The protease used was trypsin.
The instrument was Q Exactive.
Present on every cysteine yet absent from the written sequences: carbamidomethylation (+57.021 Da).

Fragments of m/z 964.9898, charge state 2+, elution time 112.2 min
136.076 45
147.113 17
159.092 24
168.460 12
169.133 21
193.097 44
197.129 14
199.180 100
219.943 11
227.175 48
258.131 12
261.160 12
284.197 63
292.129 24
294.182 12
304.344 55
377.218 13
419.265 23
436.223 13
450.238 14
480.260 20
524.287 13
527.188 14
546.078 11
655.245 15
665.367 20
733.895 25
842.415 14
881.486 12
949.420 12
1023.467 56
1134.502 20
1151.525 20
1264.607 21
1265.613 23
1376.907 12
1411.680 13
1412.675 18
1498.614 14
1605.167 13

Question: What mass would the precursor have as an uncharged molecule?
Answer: 1927.965 Da. Working: subtract the proton mass 1.00728 from the m/z, then multiply by 2.

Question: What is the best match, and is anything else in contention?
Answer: LLGYAFLQWNDQWFK (99%)

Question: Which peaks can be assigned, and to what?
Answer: imm(Y) = 136.076, y1 = 147.113, imm(W) = 159.092, a2 = 199.180, b2 = 227.175, FL internal = 261.160, b3 = 284.197, GYA internal = 292.129, y2 = 294.182, y3 = 480.260, b6 = 665.367, y7 = 1023.467, y8-NH3 = 1134.502, y8 = 1151.525, y9 = 1264.607, y9 13C = 1265.613, y10 = 1411.680, y10 13C = 1412.675